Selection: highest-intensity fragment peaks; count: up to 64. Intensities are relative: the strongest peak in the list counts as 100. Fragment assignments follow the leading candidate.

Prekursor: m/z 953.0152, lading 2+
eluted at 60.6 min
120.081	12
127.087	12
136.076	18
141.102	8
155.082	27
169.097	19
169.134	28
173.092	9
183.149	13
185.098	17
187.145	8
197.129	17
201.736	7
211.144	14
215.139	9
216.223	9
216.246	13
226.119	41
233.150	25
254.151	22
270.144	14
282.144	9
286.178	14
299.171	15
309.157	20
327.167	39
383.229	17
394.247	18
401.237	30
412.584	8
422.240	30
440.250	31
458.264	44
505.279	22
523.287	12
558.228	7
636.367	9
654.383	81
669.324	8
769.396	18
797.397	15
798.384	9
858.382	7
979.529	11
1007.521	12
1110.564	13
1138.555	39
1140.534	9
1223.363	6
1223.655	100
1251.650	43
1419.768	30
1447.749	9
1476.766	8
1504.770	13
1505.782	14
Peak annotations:
a13 1223.655
y7 654.383
y5 458.264
b13 1251.650
b3 226.119
internal TGAP 327.167
b12 1138.555
y5-H2O 440.250
internal PVGPA 422.240
y4 401.237
a15 1419.768
y2 233.150
internal PVG 254.151
a9 769.396
y4-H2O 383.229
b9 797.397
internal PAT 270.144
b16 iso1 1505.782
y3-H2O 286.178
b16 1504.770
a12 1110.564
internal PVGPAT 523.287
b11 1007.521
a11 979.529
y2-H2O 215.139
y7-H2O 636.367
b15 1447.749
b7 669.324
Candidates, best first:
* GAPARDTGAPIMIPVGPATL, 0.90
Modified residues: none | Elemental formula: C84H141N23O25S | Calculated monoisotopic mass: 1904.0190 Da | Share of listed intensity explained: 67% | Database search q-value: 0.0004 | From protein: ATP synthase subunit beta (ALT_6873, A0AAN4PNT8) | Protein positions: 111-130 | Termini: one end was not made by the enzyme | Stretches of unproven order: G1-P3, A4-T7, G8-A9, P10-I11, P14-V15, P17-A18, T19-L20

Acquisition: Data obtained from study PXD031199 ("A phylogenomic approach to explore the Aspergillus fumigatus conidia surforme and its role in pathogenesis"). Protease: trypsin. For these measurements the instrument was Q Exactive HF.